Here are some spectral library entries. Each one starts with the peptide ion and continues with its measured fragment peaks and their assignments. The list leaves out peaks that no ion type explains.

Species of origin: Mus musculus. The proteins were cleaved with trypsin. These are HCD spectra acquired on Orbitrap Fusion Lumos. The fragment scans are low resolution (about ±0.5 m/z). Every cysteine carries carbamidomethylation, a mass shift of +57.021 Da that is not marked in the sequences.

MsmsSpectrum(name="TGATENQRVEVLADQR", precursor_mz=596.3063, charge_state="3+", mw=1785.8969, Mz=[159.06, 175.13, 230.12, 286.10, 303.12, 590.39, 602.28, 607.47, 664.52, 728.94, 779.61, 814.90, 843.66], int=[461, 109, 182, 128, 571, 256, 125, 124, 462, 529, 1000, 428, 801], label=["b_2", "y_1", "b_3", "y_2-NH3", "y_2", "precursor-H2O 3+", "y_5", "y_10 2+", "y_11 2+", "y_12 2+", "y_13 2+", "y_14 2+", "y_15 2+"])
How sure: very strong, 99%

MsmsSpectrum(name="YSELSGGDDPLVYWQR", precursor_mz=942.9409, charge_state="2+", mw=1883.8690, Mz=[175.06, 223.16, 233.08, 251.15, 303.20, 362.08, 362.99, 380.17, 489.22, 490.17, 493.23, 580.18, 652.23, 653.17, 751.38, 961.41, 962.47, 1305.55, 1306.58, 1392.57], int=[320, 142, 428, 240, 242, 589, 86, 315, 295, 88, 69, 78, 918, 229, 200, 1000, 677, 75, 64, 82], label=["y_1", "a_2", "b_2-H2O", "b_2", "y_2", "b_3-H2O", "b_3-H2O M+1", "b_3", "y_3", "y_3 M+1", "b_4", "b_5", "y_4", "y_4 M+1", "y_5", "y_7", "y_7 M+1", "y_11", "y_11 M+1", "y_12"])
How sure: very strong, 99%

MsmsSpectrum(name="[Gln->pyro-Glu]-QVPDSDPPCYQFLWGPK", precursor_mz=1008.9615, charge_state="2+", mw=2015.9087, Mz=[129.17, 147.05, 244.14, 301.22, 487.26, 488.10, 600.36, 648.52, 697.02, 747.37, 858.41, 875.40, 1295.53], int=[26, 262, 45, 213, 58, 20, 42, 251, 1000, 32, 20, 61, 26], label=["y_1-H2O", "y_1", "y_2", "y_3", "y_4", "y_4 M+1", "y_5", "y_10 2+", "y_11 2+", "y_6", "y_7-NH3", "y_7", "y_10"])
How sure: very strong, 99%

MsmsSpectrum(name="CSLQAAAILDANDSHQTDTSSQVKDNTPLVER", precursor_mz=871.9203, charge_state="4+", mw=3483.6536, Mz=[133.09, 157.05, 175.20, 220.04, 230.12, 248.10, 343.13, 361.13, 362.14, 489.18, 536.38, 543.23, 560.20, 585.89, 613.27, 702.33, 787.61, 791.24, 814.86, 815.49, 828.41, 829.46, 890.75, 895.61, 928.80, 943.49, 944.45, 959.79, 975.96, 1279.36, 1336.03], int=[194, 282, 212, 352, 241, 717, 714, 634, 149, 313, 236, 238, 169, 160, 393, 141, 348, 136, 481, 385, 396, 147, 497, 353, 1000, 335, 219, 210, 454, 409, 371], label=["a_1", "y_1-H2O", "y_1", "a_2", "b_2-H2O", "b_2", "b_3-H2O", "b_3", "b_3 M+1", "b_4", "y_9 2+", "b_5-NH3", "b_5", "y_10 2+", "y_5 or b_6-H2O", "b_7", "y_14 2+", "y_21 3+", "y_22 3+", "b_8", "y_7", "y_7 M+1", "y_24 3+", "y_16 2+", "y_25 3+", "y_8", "y_8 M+1", "y_17 2+", "y_27 3+", "y_23 2+", "y_24 2+"])
How sure: very strong, 99%

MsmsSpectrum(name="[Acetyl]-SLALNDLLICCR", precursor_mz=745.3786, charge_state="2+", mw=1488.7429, Mz=[175.16, 225.09, 243.12, 297.17, 314.17, 335.14, 427.18, 495.15, 496.24, 608.25, 609.24, 656.29, 721.29, 722.21, 834.42, 835.45, 949.43, 950.40], int=[157, 809, 412, 153, 1000, 148, 290, 703, 92, 798, 139, 334, 508, 116, 316, 122, 249, 100], label=["y_1", "b_2-H2O", "b_2", "b_3-NH3", "b_3", "y_2", "b_4", "y_3", "y_3 M+1", "y_4", "y_4 M+1", "b_6", "y_5", "y_5 M+1", "y_6", "y_6 M+1", "y_7", "y_7 M+1"])
How sure: very strong, 99%